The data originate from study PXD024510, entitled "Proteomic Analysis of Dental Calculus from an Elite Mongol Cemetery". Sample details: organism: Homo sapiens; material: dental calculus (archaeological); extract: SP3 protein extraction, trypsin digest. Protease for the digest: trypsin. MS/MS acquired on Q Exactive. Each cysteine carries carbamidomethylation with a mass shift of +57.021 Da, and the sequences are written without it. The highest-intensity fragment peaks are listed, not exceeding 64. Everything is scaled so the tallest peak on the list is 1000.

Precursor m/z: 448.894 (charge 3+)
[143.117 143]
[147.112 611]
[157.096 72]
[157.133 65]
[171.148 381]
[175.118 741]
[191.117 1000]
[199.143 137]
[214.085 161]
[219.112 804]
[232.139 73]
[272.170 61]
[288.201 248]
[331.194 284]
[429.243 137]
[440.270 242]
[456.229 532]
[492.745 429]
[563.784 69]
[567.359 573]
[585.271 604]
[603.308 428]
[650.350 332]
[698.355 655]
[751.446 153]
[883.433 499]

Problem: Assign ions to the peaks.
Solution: 191.117 [a2]; 219.112 [b2]; 175.118 [y1]; 698.355 [y6]; 585.271 [y5]; 456.229 [y4]; 883.433 [y8]; 492.745 [y9²⁺]; 232.139 [y2]; 563.784 [y11²⁺]

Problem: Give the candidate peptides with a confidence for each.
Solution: FAAATGQLESHGR
ID confidence: very strong

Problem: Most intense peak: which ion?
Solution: The peak at m/z 191.117 comes from a2, that is, the first 2 residues (FA), charge 1+, minus CO.

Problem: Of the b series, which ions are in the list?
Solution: b2.

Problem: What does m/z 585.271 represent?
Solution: The peak at m/z 585.271 is y5: the last 5 residues (ESHGR), charge 1+.

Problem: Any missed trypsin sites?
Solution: There are none.